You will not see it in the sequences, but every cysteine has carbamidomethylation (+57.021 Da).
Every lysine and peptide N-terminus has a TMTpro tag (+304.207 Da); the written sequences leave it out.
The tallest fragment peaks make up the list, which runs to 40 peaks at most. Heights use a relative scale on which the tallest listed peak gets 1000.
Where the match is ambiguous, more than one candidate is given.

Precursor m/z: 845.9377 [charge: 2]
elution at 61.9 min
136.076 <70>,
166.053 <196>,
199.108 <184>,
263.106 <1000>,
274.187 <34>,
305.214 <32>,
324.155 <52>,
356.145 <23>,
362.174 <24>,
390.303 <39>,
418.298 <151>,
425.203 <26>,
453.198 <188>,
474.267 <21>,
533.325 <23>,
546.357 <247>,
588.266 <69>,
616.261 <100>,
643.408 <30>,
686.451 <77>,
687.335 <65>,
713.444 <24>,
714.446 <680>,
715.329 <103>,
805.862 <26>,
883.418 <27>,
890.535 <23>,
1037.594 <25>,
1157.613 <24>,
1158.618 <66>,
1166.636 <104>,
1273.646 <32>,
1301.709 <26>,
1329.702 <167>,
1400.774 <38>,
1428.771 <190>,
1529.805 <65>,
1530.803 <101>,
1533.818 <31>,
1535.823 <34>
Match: IQPAPPEEYVPM[+15.9949] (near certain)
Modified residues: oxidation on M12; Formula: C71[13C]7H120N14[15N]2O23S; Calculated mass: 1689.8608 Da; Explained intensity: 85%; Cleavages seen: 9 of 11; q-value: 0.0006; Protein match: Focal adhesion kinase 1 (Ptk2, P34152); Protein positions: 942-953; Protein's organism: Mus musculus; Precursor neutral mass: 1689.861 Da; Cleavage: one end was not made by the enzyme
Assigned peaks: immonium Y 136.076, y1 166.053, y2-CH4SO 199.108, y2 263.106, whole tag 305.214, internal-PPE 324.155, internal-PEE 356.145, y3 362.174, a1 390.303, b1 418.298, internal-PPEE 453.198, b2 546.357, internal-PPEEY 616.261, b3 643.408, a4 686.451, b4 714.446, internal-PPEEYV 715.329, b6-H2O 890.535, b7 1037.594, b8 1166.636, a9 1301.709, b9 1329.702, a10 1400.774, b10 1428.771

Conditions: The analysed material came from Mus musculus. Sample conditions: extract: streptavidin-enriched biotinylated proteins; fraction: fraction 3. Proteolytic enzyme: trypsin. Which fragmentation method? HCD.